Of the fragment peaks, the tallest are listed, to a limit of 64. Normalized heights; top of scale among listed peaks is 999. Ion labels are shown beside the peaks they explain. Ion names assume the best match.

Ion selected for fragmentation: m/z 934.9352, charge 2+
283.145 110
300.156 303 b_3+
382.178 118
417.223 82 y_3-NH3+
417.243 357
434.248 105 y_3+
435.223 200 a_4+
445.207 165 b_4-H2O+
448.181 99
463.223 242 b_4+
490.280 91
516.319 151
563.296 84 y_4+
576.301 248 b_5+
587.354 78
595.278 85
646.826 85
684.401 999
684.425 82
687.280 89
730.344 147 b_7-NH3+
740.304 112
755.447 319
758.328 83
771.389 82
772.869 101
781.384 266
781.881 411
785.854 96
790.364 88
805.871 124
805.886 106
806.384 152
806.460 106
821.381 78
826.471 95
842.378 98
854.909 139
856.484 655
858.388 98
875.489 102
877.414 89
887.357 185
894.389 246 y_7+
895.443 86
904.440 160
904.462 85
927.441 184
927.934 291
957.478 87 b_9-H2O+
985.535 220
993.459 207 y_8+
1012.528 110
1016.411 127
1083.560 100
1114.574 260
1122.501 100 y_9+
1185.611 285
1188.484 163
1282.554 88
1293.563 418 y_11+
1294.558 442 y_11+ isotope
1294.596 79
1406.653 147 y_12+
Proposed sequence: EVAYLGNEVSDEEC(pam)LK
Assignment confidence: very high, 99%
Alternatives: none in contention
Precursor error: +2.6 ppm
Explained intensity: 28%
Bond coverage: 8 of 15
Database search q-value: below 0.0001
Protein match: N-acylneuraminate cytidylyltransferase (CMAS, Q8NFW8)
Species: Homo sapiens
Precursor neutral mass: 1867.856 Da
Residues whose order the peaks leave open: E1-A3, G6-N7, S10-E12, C14-K16

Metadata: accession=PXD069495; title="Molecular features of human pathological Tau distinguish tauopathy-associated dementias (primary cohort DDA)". The analysed material came from Homo sapiens. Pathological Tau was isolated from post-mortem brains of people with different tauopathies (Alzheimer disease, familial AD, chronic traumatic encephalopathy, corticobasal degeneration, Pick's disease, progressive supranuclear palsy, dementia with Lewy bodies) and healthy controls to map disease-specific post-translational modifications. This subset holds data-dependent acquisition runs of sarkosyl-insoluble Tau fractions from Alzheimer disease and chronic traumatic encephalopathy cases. Sample conditions: material: cerebral cortex; clinical group: Alzheimer disease; extract: sarkosyl-insoluble fraction. Peptides were generated by digestion with trypsin. Note that the instrument was timsTOF Pro.